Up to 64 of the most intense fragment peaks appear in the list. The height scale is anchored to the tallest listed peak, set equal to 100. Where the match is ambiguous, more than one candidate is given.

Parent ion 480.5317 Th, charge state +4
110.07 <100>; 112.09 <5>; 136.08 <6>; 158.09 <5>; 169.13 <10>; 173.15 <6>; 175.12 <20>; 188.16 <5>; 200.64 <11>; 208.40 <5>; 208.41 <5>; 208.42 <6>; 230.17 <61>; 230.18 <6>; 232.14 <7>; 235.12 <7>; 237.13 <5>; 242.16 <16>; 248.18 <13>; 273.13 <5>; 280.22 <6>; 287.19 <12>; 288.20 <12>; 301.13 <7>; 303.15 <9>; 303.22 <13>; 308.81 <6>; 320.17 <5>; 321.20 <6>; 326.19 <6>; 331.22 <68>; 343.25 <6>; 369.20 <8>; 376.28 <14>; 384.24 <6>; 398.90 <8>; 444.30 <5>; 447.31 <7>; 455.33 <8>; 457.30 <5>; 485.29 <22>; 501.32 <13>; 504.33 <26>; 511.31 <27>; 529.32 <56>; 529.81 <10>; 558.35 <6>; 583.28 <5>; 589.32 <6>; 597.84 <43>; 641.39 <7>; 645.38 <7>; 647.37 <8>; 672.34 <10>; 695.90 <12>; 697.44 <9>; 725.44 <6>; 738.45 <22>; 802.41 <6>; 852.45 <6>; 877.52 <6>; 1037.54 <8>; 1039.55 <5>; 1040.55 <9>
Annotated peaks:
m/z 376.28: y1 +K[+229.1629]
m/z 447.31: y2 +A
m/z 504.33: y3 +G
m/z 641.39: y4 +H
m/z 321.20: y4++
m/z 738.45: y5 +P
m/z 597.84: y8++ +HYR
m/z 398.90: y8+++
m/z 647.37: y9++ +V
m/z 695.90: y10++ +P
m/z 331.22: b1 +[+229.1629]-T
m/z 529.32: b3 +PT
m/z 725.44: b5 +PV
m/z 877.52: y6-NH3
m/z 589.32: y8-NH3++
m/z 511.31: b3-H2O
m/z 303.22: a1
m/z 501.32: a3
m/z 697.44: a5
m/z 235.12: PH internal
m/z 237.13: VH internal
m/z 273.13: HY-CO internal
m/z 301.13: HY internal
m/z 320.17: YR internal
m/z 110.07: immonium H
m/z 112.09: immonium R-NH3
m/z 136.08: immonium Y
m/z 230.17: tag ion
Peptide: [+229.1629]-TPTPVHYRPHGAK[+229.1629]
Confidence: 0.99
PTMs: a TMT 6/10/11-plex tag on the N-terminus and a TMT 6/10/11-plex tag on K13
Molecular formula: C82[13C]8H141N23[15N]2O21
Calculated monoisotopic mass: 1918.0943 Da
Error: +1.8 ppm
Share of listed intensity explained: 65%
Backbone bonds with an ion: 9 of 12
From protein: Large ribosomal subunit protein bL28m (MRPL28, Q13084)
Residues: 37-49
Organism: Homo sapiens
Observed mass: 1918.098 Da

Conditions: organism=Homo sapiens. Experimental condition: run type: fraction series; material: cells; fraction: 8. Proteins were digested with trypsin. Recorded with HCD fragmentation (instrument: Q Exactive HF).